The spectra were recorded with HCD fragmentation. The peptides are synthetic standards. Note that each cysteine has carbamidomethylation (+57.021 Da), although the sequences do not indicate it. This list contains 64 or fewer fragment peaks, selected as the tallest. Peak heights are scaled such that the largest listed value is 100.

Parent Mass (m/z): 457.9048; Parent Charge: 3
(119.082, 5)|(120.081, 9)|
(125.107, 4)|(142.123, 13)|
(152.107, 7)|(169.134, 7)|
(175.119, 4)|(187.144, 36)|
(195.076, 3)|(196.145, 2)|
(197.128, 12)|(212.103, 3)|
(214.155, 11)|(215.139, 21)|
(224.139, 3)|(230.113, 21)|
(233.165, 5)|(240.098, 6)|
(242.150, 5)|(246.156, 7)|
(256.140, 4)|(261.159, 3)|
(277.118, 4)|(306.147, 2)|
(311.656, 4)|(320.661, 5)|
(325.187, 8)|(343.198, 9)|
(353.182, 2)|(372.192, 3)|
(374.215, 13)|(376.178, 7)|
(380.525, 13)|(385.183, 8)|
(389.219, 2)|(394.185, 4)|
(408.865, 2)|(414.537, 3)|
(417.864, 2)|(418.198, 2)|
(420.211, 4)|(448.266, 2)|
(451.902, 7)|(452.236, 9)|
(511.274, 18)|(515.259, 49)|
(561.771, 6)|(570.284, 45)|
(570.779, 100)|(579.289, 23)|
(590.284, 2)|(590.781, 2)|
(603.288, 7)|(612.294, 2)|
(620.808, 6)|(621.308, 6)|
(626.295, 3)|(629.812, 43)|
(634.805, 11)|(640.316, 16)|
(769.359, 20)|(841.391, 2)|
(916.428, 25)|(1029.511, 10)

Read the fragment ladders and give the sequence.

The precursor ion (m/z 457.9048, charge 3+) has a neutral mass of 1370.693 Da.

y series (read from the C-terminus; start 19.018, water plus a proton):
y1 175.119: +156.101 = R
y2 246.156: +71.037 = A
y3 374.215: +128.059 = Q
y4 511.274: +137.059 = H
y5 640.316: +129.042 = E
y6 769.359: +129.043 = E
y7 916.428: +147.069 = F
y8 1029.511: +113.083 = L/I
Going from the last y ion to the whole peptide (MH+): 342.19 = possibly R + W (order not shown)

With a proton (1.007) as the starting point, the b ladder from the N-terminus reads:
b2 215.139: +214.132 = possibly L/I + T (order not shown)
b3 343.198: +128.059 = Q

Putting the steps together: (214.132 Da)QLFEEHQAR. This is not a full sequence. Any L could be I.

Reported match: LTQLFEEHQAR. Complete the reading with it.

214.132 = LT (calculated 214.132)
The peptide's calculated mass is 1370.694 Da.

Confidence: 99%
Ions assigned:
120.08,imm F
175.12,y1+
187.14,a2+
197.13,b2-H2O+
212.10,int. TQ-H2O
214.16,int. QL-CO
215.14,b2+
230.11,int. TQ
233.17,int. LF-CO
242.15,int. QL
246.16,y2+
256.14,y4++
261.16,int. LF
277.12,int. FE
311.66,y5-H2O++
320.66,y5++
325.19,b3-H2O+
343.20,b3+
374.22,y3+
376.18,y6-H2O++
385.18,y6++
389.22,int. QLF
420.21,y10+++
451.90,precursor-H2O+++
452.24,precursor-H2O+++ M+1
511.27,y4+
515.26,y8++
570.28,y9-H2O++
570.78,y9-NH3++
579.29,y9++
590.78,b10-NH3++
620.81,y10-H2O++
621.31,y10-H2O++ M+1
629.81,y10++
640.32,y5+
769.36,y6+
916.43,y7+
1029.51,y8+